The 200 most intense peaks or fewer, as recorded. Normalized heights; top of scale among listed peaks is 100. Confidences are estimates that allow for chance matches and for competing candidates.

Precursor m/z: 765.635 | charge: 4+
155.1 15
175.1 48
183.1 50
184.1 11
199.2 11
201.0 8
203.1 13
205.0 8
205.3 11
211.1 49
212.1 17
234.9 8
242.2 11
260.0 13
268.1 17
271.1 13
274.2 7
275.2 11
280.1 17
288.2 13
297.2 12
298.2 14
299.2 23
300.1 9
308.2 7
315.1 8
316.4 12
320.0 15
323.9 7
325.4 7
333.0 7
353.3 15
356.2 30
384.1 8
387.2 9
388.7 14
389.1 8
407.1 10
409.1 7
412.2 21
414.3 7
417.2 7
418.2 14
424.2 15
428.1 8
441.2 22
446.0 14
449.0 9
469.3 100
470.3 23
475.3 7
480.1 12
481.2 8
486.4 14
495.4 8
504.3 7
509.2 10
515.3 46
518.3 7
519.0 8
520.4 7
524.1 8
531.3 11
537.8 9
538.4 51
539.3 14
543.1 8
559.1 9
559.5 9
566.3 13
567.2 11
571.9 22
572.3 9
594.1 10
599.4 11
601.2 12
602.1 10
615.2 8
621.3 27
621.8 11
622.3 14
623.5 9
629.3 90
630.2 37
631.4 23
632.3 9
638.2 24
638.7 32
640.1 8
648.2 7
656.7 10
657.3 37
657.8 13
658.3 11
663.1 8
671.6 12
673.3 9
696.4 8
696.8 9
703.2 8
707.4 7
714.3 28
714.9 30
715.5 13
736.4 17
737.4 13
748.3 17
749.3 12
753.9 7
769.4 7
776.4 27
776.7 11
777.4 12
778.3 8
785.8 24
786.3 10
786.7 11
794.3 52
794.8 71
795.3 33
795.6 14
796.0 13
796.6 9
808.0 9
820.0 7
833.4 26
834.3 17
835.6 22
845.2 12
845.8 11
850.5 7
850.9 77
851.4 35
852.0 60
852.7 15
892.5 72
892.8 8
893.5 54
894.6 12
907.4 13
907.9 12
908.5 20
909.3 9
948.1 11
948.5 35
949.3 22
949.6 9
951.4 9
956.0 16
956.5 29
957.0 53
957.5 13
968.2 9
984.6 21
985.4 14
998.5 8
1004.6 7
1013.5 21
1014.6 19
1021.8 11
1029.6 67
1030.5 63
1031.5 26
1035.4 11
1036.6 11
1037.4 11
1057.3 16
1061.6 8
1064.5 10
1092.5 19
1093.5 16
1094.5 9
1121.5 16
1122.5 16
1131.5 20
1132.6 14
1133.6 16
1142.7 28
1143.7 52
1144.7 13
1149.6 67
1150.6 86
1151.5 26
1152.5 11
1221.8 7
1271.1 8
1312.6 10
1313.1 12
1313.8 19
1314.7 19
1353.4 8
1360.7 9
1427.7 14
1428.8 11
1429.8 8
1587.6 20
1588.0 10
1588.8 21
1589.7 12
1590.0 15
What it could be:
* RAAGIC(+57.02)FGDSGGPLIC(+57.02)N(+0.98)GILHGVDSFVIR	70%
* something unlisted	30%
Precursor neutral mass: 3058.511 Da
Annotation: 175.1 (y1); 288.2 (y2); 387.2 (y3); 621.3 (y5); 736.4 (y6); 835.6 (y7); 892.5 (y8); 1029.6 (y9); 515.3 (y9^2); 1142.7 (y10); 1427.7 (y13); 794.8 (y14^2); 850.9 (y15^2); 907.4 (y16^2); 956.0 (y17^2); 984.6 (y18^2); 299.2 (b3); 356.2 (b4); 469.3 (b5); 629.3 (b6); 315.1 (b6^2); 776.4 (b7); 388.7 (b7^2); 833.4 (b8); 417.2 (b8^2); 948.5 (b9); 1035.4 (b10); 518.3 (b10^2); 1092.5 (b11); 1149.6 (b12); 211.1 (b2-NH3); 1131.5 (b12-H2O); 271.1 (y2-NH3 or a3); 470.3 (b5+i); 630.2 (b6+i); 834.3 (b8+i); 949.3 (b9+i); 1093.5 (b11+i); 1132.6 (b12-H2O+i); 1428.8 (y13+i)

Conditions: Taxon: Mus musculus. The digestion used trypsin. MS2 resolution: low (0.5 m/z tolerance).